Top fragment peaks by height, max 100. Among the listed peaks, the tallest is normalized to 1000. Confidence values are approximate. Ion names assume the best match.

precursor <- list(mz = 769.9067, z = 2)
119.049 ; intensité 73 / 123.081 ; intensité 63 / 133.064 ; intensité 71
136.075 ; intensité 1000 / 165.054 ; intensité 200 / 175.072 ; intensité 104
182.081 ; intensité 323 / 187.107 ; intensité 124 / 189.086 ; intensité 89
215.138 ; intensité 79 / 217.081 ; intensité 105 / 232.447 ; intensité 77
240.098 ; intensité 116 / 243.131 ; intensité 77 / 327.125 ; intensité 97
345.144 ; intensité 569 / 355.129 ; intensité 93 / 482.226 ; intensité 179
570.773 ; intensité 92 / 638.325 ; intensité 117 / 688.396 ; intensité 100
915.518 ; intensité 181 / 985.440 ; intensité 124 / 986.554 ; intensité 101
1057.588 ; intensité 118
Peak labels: y6 = 688.396, y8 = 915.518, y9 = 986.554, y10 = 1057.588, b2 = 240.098, b4 = 482.226
Call: [Gln->pyro-Glu]-QQIEAANLEIADLK
ID confidence: 0.90
Modifications: cyclisation to pyroglutamate on the N-terminus | Calculated monoisotopic mass: 1537.7988 Da | Mass error: +0.0 ppm | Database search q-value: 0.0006 | Neutral mass: 1537.799 Da

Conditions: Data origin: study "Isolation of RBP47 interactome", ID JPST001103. The sample under study is from Arabidopsis thaliana. The sample: material: leaf; extract: anti-GFP immunoprecipitate, on-bead tryptic digest. Enzyme: trypsin. Note that the instrument was LTQ Orbitrap.